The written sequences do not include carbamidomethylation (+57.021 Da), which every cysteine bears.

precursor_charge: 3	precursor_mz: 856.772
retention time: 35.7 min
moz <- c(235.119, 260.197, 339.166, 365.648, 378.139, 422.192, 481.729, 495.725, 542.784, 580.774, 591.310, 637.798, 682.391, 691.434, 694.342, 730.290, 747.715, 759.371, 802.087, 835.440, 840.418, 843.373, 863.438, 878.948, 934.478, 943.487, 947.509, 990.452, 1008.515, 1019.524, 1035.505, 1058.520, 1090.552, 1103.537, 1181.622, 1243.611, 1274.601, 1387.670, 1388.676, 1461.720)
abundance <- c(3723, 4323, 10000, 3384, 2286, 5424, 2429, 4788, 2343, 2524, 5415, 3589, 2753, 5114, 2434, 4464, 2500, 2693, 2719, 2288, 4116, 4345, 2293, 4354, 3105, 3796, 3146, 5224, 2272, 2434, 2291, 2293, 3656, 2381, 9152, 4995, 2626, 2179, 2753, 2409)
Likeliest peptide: HPDS[+27.9949]HQLFIGNLPHEVDKSELK (weak, 40%); or [+27.9949]-HPDSHQLFIGNLPHEVDKSELK (very weak, 25%)
Same sequence; the site is what is uncertain.
Annotation for the first candidate: 235.119: b2; 260.197: y2; 365.648: b6^2; 422.192: b7^2; 495.725: b8^2; 542.784: y9^2; 580.774: b10^2; 591.310: y10^2; 637.798: b11^2; 694.342: b12^2; 730.290: b6; 843.373: b7; 947.509: y8; 990.452: b8; 1103.537: b9; 1181.622: y10; 1274.601: b11; 1387.670: b12; 1388.676: b12 13C

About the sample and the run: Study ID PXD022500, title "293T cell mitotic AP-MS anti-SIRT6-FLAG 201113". Taxon: Homo sapiens. The sample: strain: HEK293T; material: cells; treatment: paclitaxel (mitotic arrest); time: mitosis; medium: DMEM with 10% fetal bovine serum; extract: anti-FLAG immunoprecipitation, in-gel digest. The digest was prepared with trypsin. Spectra from Q Exactive HF, fragmentation method HCD.